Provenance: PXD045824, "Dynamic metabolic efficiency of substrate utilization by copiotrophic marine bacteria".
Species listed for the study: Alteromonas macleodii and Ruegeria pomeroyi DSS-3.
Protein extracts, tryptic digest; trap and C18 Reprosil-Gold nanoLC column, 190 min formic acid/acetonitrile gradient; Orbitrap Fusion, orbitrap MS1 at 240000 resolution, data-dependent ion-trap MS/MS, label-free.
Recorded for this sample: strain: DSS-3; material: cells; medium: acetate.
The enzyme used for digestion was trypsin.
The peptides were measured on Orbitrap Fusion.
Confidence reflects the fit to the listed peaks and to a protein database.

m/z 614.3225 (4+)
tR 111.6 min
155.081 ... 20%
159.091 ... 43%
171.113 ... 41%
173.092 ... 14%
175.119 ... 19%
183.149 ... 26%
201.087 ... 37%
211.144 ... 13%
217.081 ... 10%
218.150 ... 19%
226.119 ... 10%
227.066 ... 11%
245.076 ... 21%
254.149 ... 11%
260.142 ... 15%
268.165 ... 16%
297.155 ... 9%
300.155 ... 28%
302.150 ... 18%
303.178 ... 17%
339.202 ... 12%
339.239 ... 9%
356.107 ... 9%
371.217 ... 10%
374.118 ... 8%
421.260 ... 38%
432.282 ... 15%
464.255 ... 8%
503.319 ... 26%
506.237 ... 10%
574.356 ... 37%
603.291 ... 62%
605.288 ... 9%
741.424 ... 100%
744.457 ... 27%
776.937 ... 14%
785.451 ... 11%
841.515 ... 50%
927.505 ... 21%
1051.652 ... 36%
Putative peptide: GLEDEANGVQMMKPIPGLAATLAK
Match probability: 90%
PTMs: none
Calculated monoisotopic mass: 2453.2658 Da
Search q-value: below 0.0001
Protein's organism: Ruegeria pomeroyi
Measured neutral mass: 2453.261 Da
Peak identities: y2 at 218.150, y4 at 432.282, y5 at 503.319, y6 at 574.356, y8 at 744.457, y9 at 841.515, y9 2+ at 421.260, y11 at 1051.652, y15 2+ at 785.451, b2 at 171.113, b3 at 300.155, y15-NH3 2+ at 776.937, internal-IPG at 268.165, internal-PGLA at 339.202, internal-KPI at 339.239, internal-EDE-H2O at 356.107, internal-EDE at 374.118